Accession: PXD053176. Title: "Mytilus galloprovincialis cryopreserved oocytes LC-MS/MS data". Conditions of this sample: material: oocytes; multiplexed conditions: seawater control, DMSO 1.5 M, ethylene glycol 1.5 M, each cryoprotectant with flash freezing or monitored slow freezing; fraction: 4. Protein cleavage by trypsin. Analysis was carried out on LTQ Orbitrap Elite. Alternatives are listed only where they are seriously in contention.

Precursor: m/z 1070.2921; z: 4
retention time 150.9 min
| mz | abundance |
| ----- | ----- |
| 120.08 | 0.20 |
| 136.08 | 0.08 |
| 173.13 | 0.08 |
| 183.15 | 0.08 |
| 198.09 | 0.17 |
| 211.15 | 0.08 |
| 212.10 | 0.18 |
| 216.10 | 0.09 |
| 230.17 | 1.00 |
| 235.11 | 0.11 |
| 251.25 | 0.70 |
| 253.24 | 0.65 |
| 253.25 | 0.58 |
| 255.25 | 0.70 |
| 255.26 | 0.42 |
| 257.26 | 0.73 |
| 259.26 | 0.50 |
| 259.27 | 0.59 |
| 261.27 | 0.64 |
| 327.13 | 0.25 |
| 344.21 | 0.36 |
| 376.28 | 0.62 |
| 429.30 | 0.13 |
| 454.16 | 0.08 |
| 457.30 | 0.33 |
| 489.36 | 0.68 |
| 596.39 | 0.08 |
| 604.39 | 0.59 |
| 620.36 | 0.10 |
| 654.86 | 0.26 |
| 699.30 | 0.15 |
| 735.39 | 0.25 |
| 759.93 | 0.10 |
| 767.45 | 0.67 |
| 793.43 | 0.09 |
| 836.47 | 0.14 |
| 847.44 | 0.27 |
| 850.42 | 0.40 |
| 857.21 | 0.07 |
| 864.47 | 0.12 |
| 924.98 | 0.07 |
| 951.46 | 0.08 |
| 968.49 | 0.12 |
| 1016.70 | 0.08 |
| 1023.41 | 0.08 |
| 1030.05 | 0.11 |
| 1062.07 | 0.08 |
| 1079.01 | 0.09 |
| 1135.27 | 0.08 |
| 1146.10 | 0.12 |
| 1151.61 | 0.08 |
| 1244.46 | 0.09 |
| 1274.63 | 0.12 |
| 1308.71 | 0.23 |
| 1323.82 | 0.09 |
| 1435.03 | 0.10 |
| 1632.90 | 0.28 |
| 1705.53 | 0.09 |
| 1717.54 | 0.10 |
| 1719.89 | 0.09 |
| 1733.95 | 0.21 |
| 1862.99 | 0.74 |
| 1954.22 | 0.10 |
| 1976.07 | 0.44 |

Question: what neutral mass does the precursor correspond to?
It is 4277.139 Da, since (m/z − 1.00728) × 4 gives that value.

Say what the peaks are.
y1 (376.28), y2 (489.36), y3 (604.39), y4 (767.45), y29+++ (1274.63), b1 (344.21), b2 (457.30), b3 (620.36), b4 (735.39), b5 (850.42), b6 (951.46), b7 (1308.71), b7++ (654.86), b9++ (759.93), b10 (1632.90), b11 (1733.95), b12 (1862.99), b13 (1976.07), b16++ (1146.10), y5-NH3 (864.47), b14-H2O++ (1030.05), a2 (429.30), int(PI-CO) (183.15), int(NT-H2O) (198.09), int(PI) (211.15), int(PN) (212.10), int(NT) (216.10), int(DPN) (327.13), imm(F) (120.08), imm(Y) (136.08), tag ion (230.17)

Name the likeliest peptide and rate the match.
[+229.1629]-NLYDDTK[+229.1629]PINTELTVDPNDGSLDFNM[+15.9949]NYDIK[+229.1629]
Estimated confidence: very high, 99%

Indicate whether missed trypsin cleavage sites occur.
Missed sites: 0.